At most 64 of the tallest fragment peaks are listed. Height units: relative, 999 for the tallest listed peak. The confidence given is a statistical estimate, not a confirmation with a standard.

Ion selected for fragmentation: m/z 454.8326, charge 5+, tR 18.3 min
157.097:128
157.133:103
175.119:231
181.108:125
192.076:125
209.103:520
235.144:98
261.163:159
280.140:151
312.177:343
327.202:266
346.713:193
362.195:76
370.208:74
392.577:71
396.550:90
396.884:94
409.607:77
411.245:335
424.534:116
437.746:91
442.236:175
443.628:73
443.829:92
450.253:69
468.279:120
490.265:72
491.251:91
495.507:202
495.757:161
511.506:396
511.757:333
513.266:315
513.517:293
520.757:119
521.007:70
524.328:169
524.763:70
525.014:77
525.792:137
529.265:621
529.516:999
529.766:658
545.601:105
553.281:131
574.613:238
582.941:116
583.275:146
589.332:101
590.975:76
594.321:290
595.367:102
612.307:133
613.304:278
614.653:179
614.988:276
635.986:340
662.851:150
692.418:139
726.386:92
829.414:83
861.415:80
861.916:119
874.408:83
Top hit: GVAHALSYM(ox)HHDRSPAIVHR [99%]
PTMs: oxidation on M9
Monoisotopic mass: 2269.1287 Da
Precursor mass error: -0.9 ppm
Intensity explained: 36%
Cleavages seen: 16 of 19
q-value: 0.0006
Precursor neutral mass: 2269.127 Da
Fragment ions:
312.177  y2
635.986  y16+++
411.245  y3
594.321  y10++
574.613  y14+++
175.119  y1
346.713  y6++
442.236  y11+++
524.328  y4
280.140  internal-AHA
662.851  y11++
583.275  b16+++ isotope
692.418  y6
525.792  y9++
612.307  y15+++
157.097  b2
468.279  y8++
861.916  y14++ isotope
582.941  b16+++
545.601  y13+++
595.367  y5
396.884  y10+++ isotope
491.251  y12+++
396.550  y10+++
829.414  y14-CH4SO++
861.415  y14++

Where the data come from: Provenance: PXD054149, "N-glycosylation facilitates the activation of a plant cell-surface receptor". Species: Arabidopsis thaliana. MIK2-HA immunopurified from 35S::MIK2-HA seedlings with anti-HA agarose, SDS-PAGE gel band in-gel trypsin digestion; nano-LC C18 60-min gradient, Orbitrap Fusion Lumos DDA with HCD-product-dependent EThcD for glycopeptides. Experimental condition: material: seedlings, MIK2-HA gel band; genotype: 35S::MIK2-HA overexpression; time: 2 weeks; medium: 1/2 MS plates; extract: anti-HA immunoprecipitation, in-gel trypsin digest. Protein cleavage by trypsin. Instrument = Orbitrap Fusion Lumos; fragmentation = HCD.